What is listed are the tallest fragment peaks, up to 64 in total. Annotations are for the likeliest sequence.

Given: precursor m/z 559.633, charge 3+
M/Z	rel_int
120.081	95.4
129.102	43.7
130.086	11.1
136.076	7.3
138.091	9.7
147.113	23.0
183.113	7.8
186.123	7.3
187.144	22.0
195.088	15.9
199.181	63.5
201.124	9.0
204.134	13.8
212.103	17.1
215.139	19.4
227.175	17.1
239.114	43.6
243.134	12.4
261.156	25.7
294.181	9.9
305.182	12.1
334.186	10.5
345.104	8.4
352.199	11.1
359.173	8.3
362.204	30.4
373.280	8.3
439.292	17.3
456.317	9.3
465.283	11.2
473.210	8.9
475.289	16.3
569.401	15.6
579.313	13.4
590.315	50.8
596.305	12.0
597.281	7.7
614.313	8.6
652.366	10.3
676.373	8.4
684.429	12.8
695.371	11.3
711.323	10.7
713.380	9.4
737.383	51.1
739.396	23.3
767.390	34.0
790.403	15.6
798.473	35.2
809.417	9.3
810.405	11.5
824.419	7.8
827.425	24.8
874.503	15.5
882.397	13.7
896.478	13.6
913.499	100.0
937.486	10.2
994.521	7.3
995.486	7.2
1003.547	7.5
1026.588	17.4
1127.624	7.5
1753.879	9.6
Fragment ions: 147.11 [y1 +K], 204.13 [y2 +G], 305.18 [y3 +T], 590.32 [y5 +D[+57.0215]I], 737.38 [y6 +F], 614.31 [b5], 713.38 [b6 +V], 827.43 [b7 +N], 129.10 [y1-H2O], 130.09 [y1-NH3], 186.12 [y2-H2O], 201.12 [y4-NH3 2+], 596.31 [b5-H2O], 695.37 [b6-H2O], 809.42 [b7-H2O], 810.41 [b7-NH3], 120.08 [imm(F)]
Top candidate: ENIKEVNIFD[+57.0215]ITGK
How sure: 0.30

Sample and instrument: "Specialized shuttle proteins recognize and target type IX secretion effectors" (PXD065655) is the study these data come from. Sampled organism(s): Flavobacterium johnsoniae. Digestion was done with trypsin. Mass spectrometer: Q Exactive Plus. The software merged each recognised isotope cluster into one peak at charge 1.